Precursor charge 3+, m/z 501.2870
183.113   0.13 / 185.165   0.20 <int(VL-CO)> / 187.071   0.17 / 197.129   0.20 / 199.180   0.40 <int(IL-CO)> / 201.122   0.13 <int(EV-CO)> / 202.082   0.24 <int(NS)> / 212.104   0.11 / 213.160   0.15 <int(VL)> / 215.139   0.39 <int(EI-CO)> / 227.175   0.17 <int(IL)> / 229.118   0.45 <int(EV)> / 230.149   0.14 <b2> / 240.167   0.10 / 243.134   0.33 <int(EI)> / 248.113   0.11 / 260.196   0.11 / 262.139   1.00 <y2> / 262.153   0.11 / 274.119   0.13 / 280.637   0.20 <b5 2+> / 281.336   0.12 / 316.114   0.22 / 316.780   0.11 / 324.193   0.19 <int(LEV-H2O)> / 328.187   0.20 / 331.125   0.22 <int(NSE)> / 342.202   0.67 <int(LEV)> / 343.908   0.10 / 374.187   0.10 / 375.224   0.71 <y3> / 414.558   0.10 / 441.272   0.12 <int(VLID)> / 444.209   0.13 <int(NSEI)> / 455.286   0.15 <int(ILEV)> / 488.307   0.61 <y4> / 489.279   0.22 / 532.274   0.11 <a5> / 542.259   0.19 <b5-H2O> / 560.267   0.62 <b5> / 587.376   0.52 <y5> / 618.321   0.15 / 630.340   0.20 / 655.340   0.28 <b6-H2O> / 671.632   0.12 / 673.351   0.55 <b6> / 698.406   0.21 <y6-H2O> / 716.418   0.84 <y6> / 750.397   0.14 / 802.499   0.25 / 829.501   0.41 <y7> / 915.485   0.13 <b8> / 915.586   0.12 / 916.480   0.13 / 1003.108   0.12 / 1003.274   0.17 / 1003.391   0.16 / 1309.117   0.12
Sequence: TKNSEILEVLIDK - 99%
Modified residues: none | Elemental formula: C66H116N16O23 | Share of listed intensity explained: 72% | Backbone bonds with an ion: 8 of 12 | Protein match: Pyruvate, phosphate dikinase (ppd, Q8KBV0) | Organism: Chlorobaculum tepidum | Precursor neutral mass: 1500.839 Da

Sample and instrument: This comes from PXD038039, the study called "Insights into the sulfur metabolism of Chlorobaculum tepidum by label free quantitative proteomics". The origin of the sample is Chlorobaculum tepidum TLS. Label-free proteomics of the green sulfur bacterium Chlorobaculum tepidum at different metabolic states: sulfur production (10 h), start (20 h) and end (40 h) of sulfur consumption after incubation. Whole cell lysates and purified extracellular sulfur globules were analysed. Experimental condition: material: whole cell lysate; time: 20 hours post incubation. Proteins were cut into peptides with trypsin. Precursors were fragmented using HCD.